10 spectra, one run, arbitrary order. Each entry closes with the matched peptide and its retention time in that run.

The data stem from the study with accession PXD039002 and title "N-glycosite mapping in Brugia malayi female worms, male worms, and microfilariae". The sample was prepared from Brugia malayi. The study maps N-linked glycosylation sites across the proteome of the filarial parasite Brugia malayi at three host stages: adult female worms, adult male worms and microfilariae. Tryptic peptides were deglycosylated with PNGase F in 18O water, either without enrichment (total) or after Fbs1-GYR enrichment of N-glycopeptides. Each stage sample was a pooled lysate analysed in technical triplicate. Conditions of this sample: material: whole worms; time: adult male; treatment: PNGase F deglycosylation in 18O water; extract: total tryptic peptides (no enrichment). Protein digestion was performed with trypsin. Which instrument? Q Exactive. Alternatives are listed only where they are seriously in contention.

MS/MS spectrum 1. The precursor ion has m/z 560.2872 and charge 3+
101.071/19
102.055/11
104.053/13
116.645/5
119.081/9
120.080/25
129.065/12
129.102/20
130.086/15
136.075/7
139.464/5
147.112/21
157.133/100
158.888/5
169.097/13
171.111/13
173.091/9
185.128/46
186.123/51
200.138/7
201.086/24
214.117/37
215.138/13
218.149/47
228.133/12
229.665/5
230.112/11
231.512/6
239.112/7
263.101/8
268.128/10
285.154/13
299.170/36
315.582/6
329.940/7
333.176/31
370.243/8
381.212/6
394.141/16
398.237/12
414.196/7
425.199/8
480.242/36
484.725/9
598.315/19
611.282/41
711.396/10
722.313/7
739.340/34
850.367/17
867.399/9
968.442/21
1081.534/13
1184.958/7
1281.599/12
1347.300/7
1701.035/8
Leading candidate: ALNVAELTQQMFDAK
Estimated probability: 99%
Peak assignments: 101.071 [imm(Q)] | 102.055 [imm(E)] | 104.053 [imm(M)] | 120.080 [imm(F)] | 129.102 [y1-H2O+] | 130.086 [y1-NH3+] | 147.112 [y1+] | 157.133 [a2+] | 171.111 [internal VA] | 173.091 [internal AE-CO] | 185.128 [b2+] | 186.123 [internal NV-CO] | 200.138 [y2-H2O+] | 201.086 [internal AE] | 214.117 [internal NV] | 215.138 [internal LT] | 218.149 [y2+] | 228.133 [internal LN] | 230.112 [internal TQ] | 263.101 [internal FD] | 285.154 [internal NVA] | 299.170 [b3+] | 333.176 [y3+] | 370.243 [a4+] | 381.212 [b4-NH3+] | 394.141 [internal MFD] | 398.237 [b4+] | 414.196 [internal NVAE] | 425.199 [y7-H2O++] | 480.242 [y4+] | 484.725 [y8++] | 598.315 [b6+] | 611.282 [y5+] | 711.396 [b7+] | 722.313 [y6-NH3+] | 739.340 [y6+] | 850.367 [y7-NH3+] | 867.399 [y7+] | 968.442 [y8+] | 1081.534 [y9+] | 1281.599 [y11+]
Eluted at 160.4 min

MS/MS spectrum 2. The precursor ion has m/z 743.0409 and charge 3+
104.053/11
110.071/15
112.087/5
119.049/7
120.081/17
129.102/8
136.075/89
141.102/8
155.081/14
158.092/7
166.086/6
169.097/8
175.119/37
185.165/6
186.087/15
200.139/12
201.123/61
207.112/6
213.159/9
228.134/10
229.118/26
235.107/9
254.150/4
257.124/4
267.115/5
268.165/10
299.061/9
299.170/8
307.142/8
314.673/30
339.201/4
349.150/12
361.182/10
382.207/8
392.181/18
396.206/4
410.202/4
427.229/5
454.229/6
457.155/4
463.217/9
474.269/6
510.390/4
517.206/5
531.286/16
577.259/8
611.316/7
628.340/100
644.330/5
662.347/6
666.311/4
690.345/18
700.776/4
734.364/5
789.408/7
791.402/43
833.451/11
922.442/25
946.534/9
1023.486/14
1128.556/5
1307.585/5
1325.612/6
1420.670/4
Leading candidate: DLYANIVLSGGTTMYPGIADR
Estimated probability: 99%
Peak assignments: 104.053 [imm(M)] | 112.087 [imm(R-NH3)] | 136.075 [imm(Y)] | 155.081 [internal PG] | 158.092 [y1-NH3+] | 175.119 [y1+] | 185.165 [internal IV-CO] | 186.087 [internal AN] | 200.139 [internal NI-CO] | 201.123 [a2+] | 207.112 [internal YA-CO] | 213.159 [internal IV] | 228.134 [internal NI] | 229.118 [b2+] | 235.107 [internal YA] | 268.165 [internal PGI] | 299.170 [internal ANI] | 314.673 [y6++] | 339.201 [internal PGIA] | 349.150 [internal YAN] | 361.182 [y3+] | 392.181 [b3+] | 396.206 [y7++] | 454.229 [internal PGIAD] | 463.217 [b4+] | 474.269 [y4+] | 531.286 [y5+] | 577.259 [b5+] | 611.316 [y6-NH3+] | 628.340 [y6+] | 662.347 [a6+] | 690.345 [b6+] | 789.408 [b7+] | 791.402 [y7+] | 922.442 [y8+] | 1023.486 [y9+] | 1325.612 [y13+]
Eluted at 149.7 min

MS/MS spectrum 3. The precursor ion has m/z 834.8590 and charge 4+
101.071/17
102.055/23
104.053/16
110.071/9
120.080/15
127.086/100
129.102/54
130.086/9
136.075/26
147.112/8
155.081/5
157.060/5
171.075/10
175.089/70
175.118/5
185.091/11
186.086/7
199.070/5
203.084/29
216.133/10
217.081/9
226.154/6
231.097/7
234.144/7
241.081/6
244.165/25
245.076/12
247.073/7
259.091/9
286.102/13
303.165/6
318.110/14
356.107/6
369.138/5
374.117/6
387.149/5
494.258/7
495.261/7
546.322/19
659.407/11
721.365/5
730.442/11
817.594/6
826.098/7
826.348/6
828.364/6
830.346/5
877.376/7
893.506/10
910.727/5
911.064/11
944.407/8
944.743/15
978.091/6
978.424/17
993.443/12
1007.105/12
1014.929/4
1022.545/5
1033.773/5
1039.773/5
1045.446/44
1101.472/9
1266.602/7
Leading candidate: AMDSTTTEVDEKMEDEEEDEEYAISSKPK
Estimated probability: 99%
Peak assignments: 102.055 [imm(E)] | 104.053 [imm(M)] | 129.102 [y1-H2O+] | 130.086 [y1-NH3+] | 136.075 [imm(Y)] | 147.112 [y1+] | 175.089 [a2+] | 203.084 [b2+] | 216.133 [internal SK] | 217.081 [internal DE-CO] | 226.154 [y2-H2O+] | 231.097 [internal TE] | 241.081 [internal EE-H2O] | 244.165 [y2+] | 245.076 [internal DE] | 247.073 [internal MD] | 259.091 [internal EE] | 303.165 [internal SSK] | 318.110 [b3+] | 356.107 [internal EDE-H2O] | 374.117 [internal EDE] | 546.322 [y5+] | 659.407 [y6+] | 730.442 [y7+] | 830.346 [prec-H2O++++] | 893.506 [y8+] | 910.727 [y23+++] | 911.064 [y23+++ M+1] | 944.407 [y24+++] | 944.743 [y24+++ M+1] | 978.091 [y25+++] | 978.424 [y25+++ M+1] | 1007.105 [y26+++] | 1014.929 [y17++] | 1022.545 [y9+] | 1045.446 [y27+++]
Eluted at 143.0 min

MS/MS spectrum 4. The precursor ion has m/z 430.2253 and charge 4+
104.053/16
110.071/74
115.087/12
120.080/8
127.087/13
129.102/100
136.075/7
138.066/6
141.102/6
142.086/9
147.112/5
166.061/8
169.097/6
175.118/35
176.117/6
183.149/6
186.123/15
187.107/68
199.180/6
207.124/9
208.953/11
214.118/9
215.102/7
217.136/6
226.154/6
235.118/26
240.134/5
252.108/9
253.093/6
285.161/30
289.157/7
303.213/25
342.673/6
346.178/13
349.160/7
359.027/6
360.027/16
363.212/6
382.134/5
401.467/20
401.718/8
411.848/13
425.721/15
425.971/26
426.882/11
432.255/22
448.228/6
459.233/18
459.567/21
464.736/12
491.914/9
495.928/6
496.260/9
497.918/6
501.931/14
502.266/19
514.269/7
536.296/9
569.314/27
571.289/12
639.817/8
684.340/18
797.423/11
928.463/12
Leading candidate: DVKPHNVMIDHEKR
Estimated probability: 99%
Peak assignments: 104.053 [imm(M)] | 110.071 [imm(H)] | 175.118 [y1+] | 186.123 [internal NV-CO] | 187.107 [a2+] | 207.124 [internal PH-CO] | 214.118 [internal NV] | 215.102 [b2+] | 226.154 [internal KP] | 235.118 [internal PH] | 252.108 [internal HN] | 253.093 [internal DH] | 285.161 [y4++] | 289.157 [b5++] | 303.213 [y2+] | 342.673 [y5++] | 346.178 [b6++] | 349.160 [internal PHN] | 363.212 [internal KPH] | 382.134 [internal DHE] | 401.467 [y13++++] | 401.718 [y13++++ M+1] | 425.721 [prec-H2O++++] | 425.971 [prec-NH3++++] | 426.882 [y10+++] | 432.255 [y3+] | 448.228 [internal PHNV] | 459.233 [y11+++] | 459.567 [y11+++ M+1] | 464.736 [y7++] | 501.931 [y12+++] | 502.266 [y12+++ M+1] | 514.269 [y8++] | 569.314 [y4+] | 571.289 [y9++] | 639.817 [y10++] | 684.340 [y5+] | 797.423 [y6+] | 928.463 [y7+]
Eluted at 157.6 min

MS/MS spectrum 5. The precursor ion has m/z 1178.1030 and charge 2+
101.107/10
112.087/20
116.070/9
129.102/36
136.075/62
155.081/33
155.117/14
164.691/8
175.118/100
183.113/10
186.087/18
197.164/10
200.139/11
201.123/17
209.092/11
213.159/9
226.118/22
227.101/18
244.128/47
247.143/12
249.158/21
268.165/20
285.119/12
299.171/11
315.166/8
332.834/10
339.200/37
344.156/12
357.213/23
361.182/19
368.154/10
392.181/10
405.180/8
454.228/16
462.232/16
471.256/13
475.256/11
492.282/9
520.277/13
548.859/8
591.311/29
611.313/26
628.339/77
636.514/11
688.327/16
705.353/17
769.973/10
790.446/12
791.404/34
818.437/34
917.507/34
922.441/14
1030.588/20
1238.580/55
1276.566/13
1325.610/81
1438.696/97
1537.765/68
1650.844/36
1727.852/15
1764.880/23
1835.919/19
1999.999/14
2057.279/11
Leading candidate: KDLYANIVLSGGTTMYPGIADR
Estimated probability: 99%
Peak assignments: 101.107 [a1+] | 112.087 [imm(R-NH3)] | 136.075 [imm(Y)] | 155.081 [internal PG] | 175.118 [y1+] | 183.113 [internal LS-H2O] | 186.087 [internal AN] | 201.123 [internal LS] | 213.159 [internal IV] | 226.118 [b2-H2O+] | 227.101 [b2-NH3+] | 244.128 [b2+] | 268.165 [internal PGI] | 299.171 [internal ANI] | 315.166 [internal LSGG] | 339.200 [b3-H2O+] | 344.156 [y3-NH3+] | 357.213 [b3+] | 361.182 [y3+] | 392.181 [internal DLY] | 454.228 [internal PGIAD] | 462.232 [internal LYAN] | 492.282 [a4+] | 520.277 [b4+] | 591.311 [b5+] | 611.313 [y6-NH3+] | 628.339 [y6+] | 688.327 [b6-NH3+] | 705.353 [b6+] | 790.446 [a7+] | 791.404 [y7+] | 818.437 [b7+] | 917.507 [b8+] | 922.441 [y8+] | 1030.588 [b9+] | 1238.580 [y12+] | 1325.610 [y13+] | 1438.696 [y14+] | 1537.765 [y15+] | 1650.844 [y16+] | 1727.852 [b16+] | 1764.880 [y17+] | 1835.919 [y18+]
Eluted at 156.4 min

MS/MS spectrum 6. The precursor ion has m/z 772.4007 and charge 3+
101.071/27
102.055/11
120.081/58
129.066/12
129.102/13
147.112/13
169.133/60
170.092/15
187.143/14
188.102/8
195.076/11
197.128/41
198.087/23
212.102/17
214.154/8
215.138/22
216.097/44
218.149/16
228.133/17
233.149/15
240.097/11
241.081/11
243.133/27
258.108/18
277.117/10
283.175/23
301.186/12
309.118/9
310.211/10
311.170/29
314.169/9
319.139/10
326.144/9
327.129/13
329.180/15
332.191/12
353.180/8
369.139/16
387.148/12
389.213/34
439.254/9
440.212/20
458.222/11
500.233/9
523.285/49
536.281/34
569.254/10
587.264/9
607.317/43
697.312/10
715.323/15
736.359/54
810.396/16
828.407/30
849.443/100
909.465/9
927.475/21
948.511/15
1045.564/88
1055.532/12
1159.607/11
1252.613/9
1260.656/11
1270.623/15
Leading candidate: GGTLEEQIVQTNPVLEAFGNAK
Estimated probability: 99%
Peak assignments: 101.071 [imm(Q)] | 102.055 [imm(E)] | 120.081 [imm(F)] | 129.102 [y1-H2O+] | 147.112 [y1+] | 169.133 [internal PV-CO] | 187.143 [internal TL-CO] | 188.102 [a3+] | 197.128 [internal PV] | 198.087 [b3-H2O+] | 212.102 [internal NP] | 215.138 [internal TL] | 216.097 [b3+] | 218.149 [y2+] | 228.133 [internal VQ] | 240.097 [internal EQ-H2O] | 243.133 [internal LE] | 258.108 [internal EQ] | 301.186 [a4+] | 310.211 [internal PVL] | 311.170 [b4-H2O+] | 314.169 [internal LEA] | 319.139 [internal FGN] | 329.180 [b4+] | 332.191 [y3+] | 369.139 [internal EEQ-H2O] | 387.148 [internal EEQ] | 389.213 [y4+] | 439.254 [internal PVLE] | 440.212 [b5-H2O+] | 458.222 [b5+] | 500.233 [internal LEEQ] | 523.285 [y10++] | 536.281 [y5+] | 569.254 [b6-H2O+] | 587.264 [b6+] | 607.317 [y6+] | 697.312 [b7-H2O+] | 715.323 [b7+] | 736.359 [y7+] | 810.396 [b8-H2O+] | 828.407 [b8+] | 849.443 [y8+] | 909.465 [b9-H2O+] | 927.475 [b9+] | 948.511 [y9+] | 1045.564 [y10+] | 1055.532 [b10+] | 1159.607 [y11+] | 1252.613 [b12-H2O+] | 1260.656 [y12+] | 1270.623 [b12+]
Eluted at 158.6 min

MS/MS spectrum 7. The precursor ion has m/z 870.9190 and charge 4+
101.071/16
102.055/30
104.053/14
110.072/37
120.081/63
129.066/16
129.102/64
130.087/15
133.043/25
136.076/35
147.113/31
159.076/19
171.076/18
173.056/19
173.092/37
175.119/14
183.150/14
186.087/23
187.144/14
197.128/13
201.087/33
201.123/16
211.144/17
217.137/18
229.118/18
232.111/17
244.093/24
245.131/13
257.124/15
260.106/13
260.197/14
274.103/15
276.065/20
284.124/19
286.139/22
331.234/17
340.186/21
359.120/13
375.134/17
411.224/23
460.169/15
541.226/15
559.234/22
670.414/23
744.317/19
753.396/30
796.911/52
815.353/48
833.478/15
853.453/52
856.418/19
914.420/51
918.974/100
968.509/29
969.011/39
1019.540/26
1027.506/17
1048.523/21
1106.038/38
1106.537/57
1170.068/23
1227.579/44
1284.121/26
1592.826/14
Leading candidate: AEGSDVANAVLDGADC(cam)VMLSGETAKGEYPLEALK
Estimated probability: 99%
Peak assignments: 101.071 [internal GA-CO] | 102.055 [imm(E)] | 104.053 [imm(M)] | 129.066 [internal GA] | 129.102 [y1-H2O+] | 130.087 [y1-NH3+] | 133.043 [imm(C(cam))] | 136.076 [imm(Y)] | 147.113 [y1+] | 173.056 [internal DG] | 173.092 [a2+] | 183.150 [internal PL-CO] | 186.087 [internal AN] | 201.087 [b2+] | 201.123 [internal LS] | 211.144 [internal PL] | 217.137 [internal ML-CO] | 229.118 [internal LD] | 232.111 [internal C(cam)V-CO] | 244.093 [internal DGA] | 245.131 [internal ML] | 257.124 [internal ANA] | 260.106 [internal C(cam)V] | 260.197 [y2+] | 274.103 [internal EGS] | 276.065 [internal DC(cam)] | 286.139 [internal DVA] | 331.234 [y3+] | 340.186 [internal PLE] | 359.120 [internal DGAD] | 375.134 [internal DC(cam)V] | 411.224 [internal PLEA] | 460.169 [b5+] | 541.226 [b6-H2O+] | 559.234 [b6+] | 670.414 [y6+] | 744.317 [b8+] | 753.396 [y14++] | 796.911 [y15++] | 815.353 [b9+] | 833.478 [y7+] | 853.453 [y16++] | 856.418 [y24+++] | 914.420 [b10+] | 918.974 [y17++] | 968.509 [y18++] | 969.011 [y18++ M+1] | 1019.540 [y9+] | 1027.506 [b11+] | 1048.523 [y19++] | 1106.038 [y20++] | 1106.537 [y20++ M+1] | 1170.068 [y22++] | 1227.579 [y23++] | 1284.121 [y24++] | 1592.826 [y15+]
Eluted at 162.7 min

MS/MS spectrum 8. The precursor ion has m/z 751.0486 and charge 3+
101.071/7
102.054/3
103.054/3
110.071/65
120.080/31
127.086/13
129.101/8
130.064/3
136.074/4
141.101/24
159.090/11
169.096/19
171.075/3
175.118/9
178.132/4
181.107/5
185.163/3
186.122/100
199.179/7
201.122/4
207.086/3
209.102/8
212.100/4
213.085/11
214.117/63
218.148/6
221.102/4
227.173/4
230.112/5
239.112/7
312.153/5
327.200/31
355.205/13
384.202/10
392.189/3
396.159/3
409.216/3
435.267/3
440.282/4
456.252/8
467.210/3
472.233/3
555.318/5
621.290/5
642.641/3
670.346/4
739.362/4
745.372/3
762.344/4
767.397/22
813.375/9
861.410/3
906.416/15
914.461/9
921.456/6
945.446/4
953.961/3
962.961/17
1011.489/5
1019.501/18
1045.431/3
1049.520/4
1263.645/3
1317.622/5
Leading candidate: NVIIWGNHSSTQFPDVTHAK
Estimated probability: 99%
Peak assignments: 101.071 [imm(Q)] | 110.071 [imm(H)] | 120.080 [imm(F)] | 129.101 [y1-H2O+] | 159.090 [imm(W)] | 181.107 [internal HA-CO] | 186.122 [a2+] | 199.179 [internal II-CO] | 201.122 [y2-NH3+] | 209.102 [internal HA] | 212.100 [internal TQ-H2O] | 213.085 [internal PD] | 214.117 [b2+] | 218.148 [y2+] | 221.102 [internal TH-H2O] | 227.173 [internal II] | 230.112 [internal TQ] | 239.112 [internal TH] | 312.153 [internal PDV] | 327.200 [b3+] | 355.205 [y3+] | 384.202 [y7++] | 396.159 [internal GNHS] | 409.216 [internal VTHA] | 440.282 [b4+] | 456.252 [y4+] | 555.318 [y5+] | 621.290 [internal PDVTHA] | 670.346 [y6+] | 767.397 [y7+] | 813.375 [y15++] | 906.416 [y16++] | 914.461 [y8+] | 953.961 [y17-H2O++] | 962.961 [y17++] | 1019.501 [y18++] | 1317.622 [y12+]
Eluted at 157.7 min

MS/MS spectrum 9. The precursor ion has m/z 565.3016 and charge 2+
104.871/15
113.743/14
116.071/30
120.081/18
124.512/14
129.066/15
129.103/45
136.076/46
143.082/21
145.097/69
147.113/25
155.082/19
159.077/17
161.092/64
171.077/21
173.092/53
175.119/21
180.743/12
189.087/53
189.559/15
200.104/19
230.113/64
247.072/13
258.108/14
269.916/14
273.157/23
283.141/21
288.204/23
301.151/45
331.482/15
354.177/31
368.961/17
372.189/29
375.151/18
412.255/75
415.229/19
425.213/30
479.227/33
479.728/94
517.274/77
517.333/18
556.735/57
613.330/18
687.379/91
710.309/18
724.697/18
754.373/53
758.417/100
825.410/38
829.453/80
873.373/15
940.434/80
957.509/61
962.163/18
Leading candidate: TAGAAAGIGGGAQK
Estimated probability: 99%
Peak assignments: 129.066 [internal AG] | 129.103 [y1-H2O+] | 143.082 [internal AA] | 145.097 [a2+] | 147.113 [y1+] | 155.082 [b2-H2O+] | 173.092 [b2+] | 200.104 [internal AQ] | 230.113 [b3+] | 273.157 [a4+] | 283.141 [b4-H2O+] | 301.151 [b4+] | 354.177 [b5-H2O+] | 372.189 [b5+] | 415.229 [y10++] | 425.213 [b6-H2O+] | 517.274 [y6+] | 613.330 [b8+] | 687.379 [y8+] | 758.417 [y9+] | 829.453 [y10+] | 957.509 [y12+]
Eluted at 93.0 min

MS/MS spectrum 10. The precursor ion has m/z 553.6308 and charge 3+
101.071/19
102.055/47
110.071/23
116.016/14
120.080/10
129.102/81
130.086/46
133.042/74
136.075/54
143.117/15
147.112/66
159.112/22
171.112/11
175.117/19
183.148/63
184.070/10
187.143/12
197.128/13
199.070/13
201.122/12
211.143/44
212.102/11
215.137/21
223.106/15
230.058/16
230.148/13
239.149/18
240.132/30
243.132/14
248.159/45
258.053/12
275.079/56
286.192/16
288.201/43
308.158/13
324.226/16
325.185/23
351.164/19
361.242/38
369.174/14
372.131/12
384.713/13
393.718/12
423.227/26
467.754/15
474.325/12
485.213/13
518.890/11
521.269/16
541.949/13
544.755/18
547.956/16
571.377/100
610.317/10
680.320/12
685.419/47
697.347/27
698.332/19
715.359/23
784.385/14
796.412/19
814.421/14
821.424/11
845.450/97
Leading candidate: QKELESVC(cam)NPIITK
Estimated probability: 99%
Peak assignments: 101.071 [a1+] | 102.055 [imm(E)] | 120.080 [b2-H2O++] | 129.102 [y1-H2O+] | 130.086 [y1-NH3+] | 133.042 [imm(C(cam))] | 147.112 [y1+] | 183.148 [internal PI-CO] | 187.143 [internal IT-CO] | 197.128 [internal IT-H2O] | 211.143 [internal PI] | 212.102 [internal NP] | 215.137 [internal IT] | 230.148 [y2-H2O+] | 239.149 [b2-H2O+] | 240.132 [b2-NH3+] | 243.132 [internal EL] | 248.159 [y2+] | 275.079 [internal C(cam)N] | 286.192 [y5++] | 324.226 [internal PII] | 325.185 [internal NPI] | 361.242 [y3+] | 369.174 [b3-NH3+] | 372.131 [internal C(cam)NP] | 423.227 [y7++] | 474.325 [y4+] | 485.213 [internal C(cam)NPI] | 544.755 [b9++] | 547.956 [prec-NH3+++] | 571.377 [y5+] | 610.317 [b5-H2O+] | 685.419 [y6+] | 697.347 [b6-H2O+] | 698.332 [b6-NH3+] | 715.359 [b6+] | 796.412 [b7-H2O+] | 814.421 [b7+] | 845.450 [y7+]
Eluted at 136.3 min